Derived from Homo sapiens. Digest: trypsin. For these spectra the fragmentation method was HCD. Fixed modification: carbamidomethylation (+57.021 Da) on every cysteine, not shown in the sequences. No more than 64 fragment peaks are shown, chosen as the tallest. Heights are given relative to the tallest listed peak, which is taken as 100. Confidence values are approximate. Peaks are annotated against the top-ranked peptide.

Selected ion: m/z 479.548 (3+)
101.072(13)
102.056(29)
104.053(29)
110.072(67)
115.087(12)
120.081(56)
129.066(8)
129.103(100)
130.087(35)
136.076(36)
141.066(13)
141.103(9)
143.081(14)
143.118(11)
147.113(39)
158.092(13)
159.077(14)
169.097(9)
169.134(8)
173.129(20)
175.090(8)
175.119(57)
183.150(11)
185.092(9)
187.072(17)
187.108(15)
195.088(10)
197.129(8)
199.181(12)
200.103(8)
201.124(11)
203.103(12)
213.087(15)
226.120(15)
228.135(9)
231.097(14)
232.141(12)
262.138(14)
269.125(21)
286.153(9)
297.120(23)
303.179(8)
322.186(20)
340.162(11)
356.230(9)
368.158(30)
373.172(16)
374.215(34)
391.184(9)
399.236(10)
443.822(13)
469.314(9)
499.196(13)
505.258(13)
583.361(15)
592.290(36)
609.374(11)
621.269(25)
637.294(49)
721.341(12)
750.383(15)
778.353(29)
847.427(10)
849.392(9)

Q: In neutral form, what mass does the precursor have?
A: 1435.622 Da, found by subtracting 1.00728 from the m/z and multiplying the difference by 3.

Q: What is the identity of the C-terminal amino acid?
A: Arginine [R].

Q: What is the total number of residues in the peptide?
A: 15 residues.

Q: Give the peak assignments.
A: 175.12 -> y1, 303.18 -> y2, 374.22 -> y3, 505.26 -> y4, 592.29 -> y5, 721.34 -> y6, 778.35 -> y7, 849.39 -> y8, 187.07 -> b2, 158.09 -> y1-NH3, 286.15 -> y2-NH3, 297.12 -> b4-H2O, 368.16 -> b5-H2O, 499.20 -> b6-H2O, 102.06 -> a1, 159.08 -> a2, 200.10 -> int. GAA, 101.07 -> Q immonium, 104.05 -> M immonium

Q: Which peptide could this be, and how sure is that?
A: EGGAAMAAGESMAQR (prob. 99%)